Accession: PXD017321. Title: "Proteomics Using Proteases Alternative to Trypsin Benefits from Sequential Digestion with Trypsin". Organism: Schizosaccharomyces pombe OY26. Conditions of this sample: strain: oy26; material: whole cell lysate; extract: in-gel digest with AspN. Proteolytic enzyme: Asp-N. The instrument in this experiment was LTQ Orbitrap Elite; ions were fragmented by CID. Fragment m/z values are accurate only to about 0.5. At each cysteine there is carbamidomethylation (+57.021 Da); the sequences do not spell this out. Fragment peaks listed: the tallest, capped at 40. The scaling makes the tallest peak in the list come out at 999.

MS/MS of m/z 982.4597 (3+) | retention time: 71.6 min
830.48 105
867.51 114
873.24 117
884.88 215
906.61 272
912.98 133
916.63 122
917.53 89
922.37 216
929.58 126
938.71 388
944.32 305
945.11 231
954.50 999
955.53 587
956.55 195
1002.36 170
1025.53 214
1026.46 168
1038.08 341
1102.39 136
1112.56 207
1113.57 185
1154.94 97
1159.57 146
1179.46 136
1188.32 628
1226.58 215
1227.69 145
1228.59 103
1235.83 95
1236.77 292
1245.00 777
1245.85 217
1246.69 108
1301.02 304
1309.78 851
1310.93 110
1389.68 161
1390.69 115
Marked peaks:
954.50 → y7
1025.53 → y8
1112.56 → y9
1226.58 → y10
1389.68 → y11
1002.36 → y16²⁺
1245.00 → y21²⁺
944.32 → y24³⁺
1102.39 → y18²⁺ or b20²⁺
955.53 → y7 iso1
1026.46 → y8 iso1
1113.57 → y9 iso1
1390.69 → y11 iso1
Sequences that fit: {"DNVENGNEAKRSLEYNSAPNYRELY": "90%"}
Mods: none
Chemical formula: C125H189N37O46
Precursor error: -0.5 ppm
Matched intensity: 42%
Cleavages seen: 8 of 24
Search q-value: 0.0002
Source protein: Probable ketol-acid reductoisomerase, mitochondrial (ilv5, P78827)
Position in protein: 351-375
Protein's organism: Schizosaccharomyces pombe
Neutral mass: 2944.357 Da
Stretches of unproven order: N2-E4, N5-A9, K10-E14, P19-Y25